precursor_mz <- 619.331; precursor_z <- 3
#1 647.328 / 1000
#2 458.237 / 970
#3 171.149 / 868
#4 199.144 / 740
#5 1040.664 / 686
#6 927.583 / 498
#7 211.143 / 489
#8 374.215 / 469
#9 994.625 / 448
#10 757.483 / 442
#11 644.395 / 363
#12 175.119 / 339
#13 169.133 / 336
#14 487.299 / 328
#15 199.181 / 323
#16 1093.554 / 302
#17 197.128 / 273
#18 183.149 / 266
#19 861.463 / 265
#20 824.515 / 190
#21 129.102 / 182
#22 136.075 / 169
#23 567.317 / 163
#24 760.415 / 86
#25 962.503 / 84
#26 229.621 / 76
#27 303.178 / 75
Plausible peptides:
1. GGEPLLPVMTTLC[Carbamidomethyl]IAAGR, 98%
Modified residues: carbamidomethylation on C13 | Elemental formula: C80H138N22O24S2 | Calculated monoisotopic mass: 1854.9696 Da | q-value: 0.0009 | Protein match: ATP-dependent RNA helicase, specific for 23S rRNA (dbpA, Q88D75) | Location: 379-396 | Species: Pseudomonas putida | Observed mass: 1854.971 Da
Peak assignments: {"175.12": "y1+", "303.18": "y3+", "374.22": "y4+", "487.30": "y5+", "567.32": "b6+", "647.33": "y6+", "760.42": "y7+", "861.46": "y8+", "962.50": "y9+", "1093.55": "y10+"}

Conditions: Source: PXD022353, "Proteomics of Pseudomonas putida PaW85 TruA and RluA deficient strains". The sample was taken from Pseudomonas putida KT2440. Recorded for this sample: strain: PaW85 (KT2440 isogenic); material: whole cells; genotype: wild type; medium: M9 glucose + casamino acids; time: mid-log phase. The digestion used trypsin. The experiment used LTQ Orbitrap XL as its mass spectrometer.